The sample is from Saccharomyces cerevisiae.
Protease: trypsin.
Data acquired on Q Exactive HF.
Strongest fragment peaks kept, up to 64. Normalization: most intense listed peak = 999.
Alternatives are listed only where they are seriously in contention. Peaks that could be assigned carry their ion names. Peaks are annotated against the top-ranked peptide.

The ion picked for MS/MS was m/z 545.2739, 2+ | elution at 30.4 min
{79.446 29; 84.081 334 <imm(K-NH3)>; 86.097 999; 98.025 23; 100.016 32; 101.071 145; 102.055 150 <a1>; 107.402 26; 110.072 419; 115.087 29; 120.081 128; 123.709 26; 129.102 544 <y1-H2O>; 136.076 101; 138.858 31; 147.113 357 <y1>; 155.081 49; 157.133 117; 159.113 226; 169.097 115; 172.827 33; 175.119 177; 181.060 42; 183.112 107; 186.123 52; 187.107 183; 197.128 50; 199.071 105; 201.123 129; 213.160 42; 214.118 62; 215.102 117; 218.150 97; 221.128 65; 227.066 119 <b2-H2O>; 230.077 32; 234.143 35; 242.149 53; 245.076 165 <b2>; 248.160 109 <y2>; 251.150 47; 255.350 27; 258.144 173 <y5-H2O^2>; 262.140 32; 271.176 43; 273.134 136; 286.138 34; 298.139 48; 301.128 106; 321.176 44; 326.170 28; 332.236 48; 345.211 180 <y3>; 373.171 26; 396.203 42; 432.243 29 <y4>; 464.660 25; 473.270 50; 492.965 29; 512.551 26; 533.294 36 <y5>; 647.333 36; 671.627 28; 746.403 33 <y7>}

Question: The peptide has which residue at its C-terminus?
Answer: That is lysine (K).

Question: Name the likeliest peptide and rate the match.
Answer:
1. EDVNVTSPTK	99%

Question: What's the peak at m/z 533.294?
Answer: m/z: 533.294 | Ion: y5 | Description: the last 5 residues (TSPTK), charge 1+

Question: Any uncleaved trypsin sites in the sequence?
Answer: None were missed.

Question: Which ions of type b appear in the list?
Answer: b2.

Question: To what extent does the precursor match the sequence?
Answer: Calc. m/z 545.2748, error -1.6 ppm.